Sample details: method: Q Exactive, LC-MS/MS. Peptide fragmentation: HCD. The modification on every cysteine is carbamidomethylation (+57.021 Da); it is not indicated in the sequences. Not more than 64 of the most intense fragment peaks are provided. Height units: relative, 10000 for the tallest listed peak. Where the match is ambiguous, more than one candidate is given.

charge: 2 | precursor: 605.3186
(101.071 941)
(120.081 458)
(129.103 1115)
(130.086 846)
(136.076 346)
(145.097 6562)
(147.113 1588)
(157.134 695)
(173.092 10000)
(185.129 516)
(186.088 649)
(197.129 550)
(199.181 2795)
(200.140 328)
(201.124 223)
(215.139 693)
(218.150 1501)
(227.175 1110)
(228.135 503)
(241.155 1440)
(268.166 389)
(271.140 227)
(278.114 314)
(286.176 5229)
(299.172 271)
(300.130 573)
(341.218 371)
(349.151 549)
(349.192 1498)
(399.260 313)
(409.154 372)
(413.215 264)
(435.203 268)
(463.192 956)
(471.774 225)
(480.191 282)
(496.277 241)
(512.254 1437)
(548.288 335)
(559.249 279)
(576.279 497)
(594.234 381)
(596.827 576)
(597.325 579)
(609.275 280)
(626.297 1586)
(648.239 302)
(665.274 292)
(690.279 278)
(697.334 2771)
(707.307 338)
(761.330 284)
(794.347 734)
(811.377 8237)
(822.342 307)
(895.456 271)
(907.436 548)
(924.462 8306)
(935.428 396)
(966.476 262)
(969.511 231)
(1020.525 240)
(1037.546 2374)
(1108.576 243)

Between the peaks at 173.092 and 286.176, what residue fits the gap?
It works out to 113.084, which fits leucine or isoleucine (L/I) (residue mass 113.084).

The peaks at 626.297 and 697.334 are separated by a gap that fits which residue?
Subtraction gives 71.037, which matches the residue mass of alanine (A) (71.037).

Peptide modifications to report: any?
No, none to report.

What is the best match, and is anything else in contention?
TAILNANYMAK
Confidence in the match: 99%

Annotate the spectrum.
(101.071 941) none
(120.081 458) none
(129.103 1115) y1-H2O
(130.086 846) y1-NH3
(136.076 346) Imm-Y
(145.097 6562) a2
(147.113 1588) y1
(157.134 695) AI-CO internal
(173.092 10000) b2
(185.129 516) AI internal
(186.088 649) NA internal
(197.129 550) none
(199.181 2795) IL-CO internal
(200.140 328) y2-H2O
(201.124 223) y2-NH3
(215.139 693) none
(218.150 1501) y2
(227.175 1110) IL internal
(228.135 503) LN internal
(241.155 1440) none
(268.166 389) b3-H2O
(271.140 227) none
(278.114 314) NY internal
(286.176 5229) b3
(299.172 271) LNA internal
(300.130 573) NAN internal
(341.218 371) ILN internal
(349.151 549) ANY internal
(349.192 1498) y3
(399.260 313) b4
(409.154 372) NYM internal
(413.215 264) LNAN internal
(435.203 268) none
(463.192 956) NANY internal
(471.774 225) none
(480.191 282) ANYM internal
(496.277 241) b5-NH3
(512.254 1437) y4
(548.288 335) none
(559.249 279) none
(576.279 497) none
(594.234 381) none
(596.827 576) none
(597.325 579) none
(609.275 280) y5-NH3
(626.297 1586) y5
(648.239 302) none
(665.274 292) none
(690.279 278) none
(697.334 2771) y6
(707.307 338) none
(761.330 284) none
(794.347 734) y7-NH3
(811.377 8237) y7
(822.342 307) none
(895.456 271) none
(907.436 548) y8-NH3
(924.462 8306) y8
(935.428 396) none
(966.476 262) none
(969.511 231) none
(1020.525 240) y9-NH3
(1037.546 2374) y9
(1108.576 243) y10

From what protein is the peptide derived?
Glycine dehydrogenase (decarboxylating), mitochondrial (GLDC, P23378), residues 832 to 842.